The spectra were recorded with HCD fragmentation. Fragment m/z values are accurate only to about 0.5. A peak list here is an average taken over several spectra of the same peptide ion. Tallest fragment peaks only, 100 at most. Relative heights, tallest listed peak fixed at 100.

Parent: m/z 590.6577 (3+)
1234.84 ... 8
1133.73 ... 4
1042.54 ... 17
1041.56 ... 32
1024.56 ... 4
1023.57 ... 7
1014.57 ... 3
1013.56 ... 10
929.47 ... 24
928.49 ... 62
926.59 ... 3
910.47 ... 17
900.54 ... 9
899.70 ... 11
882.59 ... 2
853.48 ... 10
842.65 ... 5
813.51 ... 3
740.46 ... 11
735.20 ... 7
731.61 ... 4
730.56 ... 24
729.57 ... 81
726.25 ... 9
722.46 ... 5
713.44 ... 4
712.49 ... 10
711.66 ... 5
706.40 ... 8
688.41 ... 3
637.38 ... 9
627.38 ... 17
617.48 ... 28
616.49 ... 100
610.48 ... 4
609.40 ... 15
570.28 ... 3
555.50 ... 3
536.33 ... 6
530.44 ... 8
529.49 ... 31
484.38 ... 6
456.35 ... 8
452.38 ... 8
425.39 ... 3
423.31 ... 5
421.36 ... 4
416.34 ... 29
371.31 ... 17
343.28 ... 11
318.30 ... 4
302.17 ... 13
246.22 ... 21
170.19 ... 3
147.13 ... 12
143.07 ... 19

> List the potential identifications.
- DWPHTSFGILSLGLVK (prob. 0.99)

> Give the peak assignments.
147.13: y1
246.22: y2
416.34: y4
529.49: y5
616.49: y6
729.57: y7
842.65: y8
899.70: y9
1133.73: y11
1234.84: y12
735.20: y14^2
302.17: b2
536.33: b4
637.38: b5
928.49: b8
1041.56: b9
712.49: y7-17
853.48: b7-18
910.47: b8-18
1023.57: b9-18
371.31: a3
1013.56: a9
530.44: y5 M+1
617.48: y6 M+1
713.44: y7-17 M+1
730.56: y7 M+1
929.47: b8 M+1
1024.56: b9-18 M+1
1042.54: b9 M+1

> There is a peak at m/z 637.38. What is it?
The ion at m/z 637.38 is b5, corresponding to the first 5 residues (DWPHT), charge 1+.

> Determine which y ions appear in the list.
y1, y2, y4, y5, y6, y7, y8, y9, y11, y12 and y14.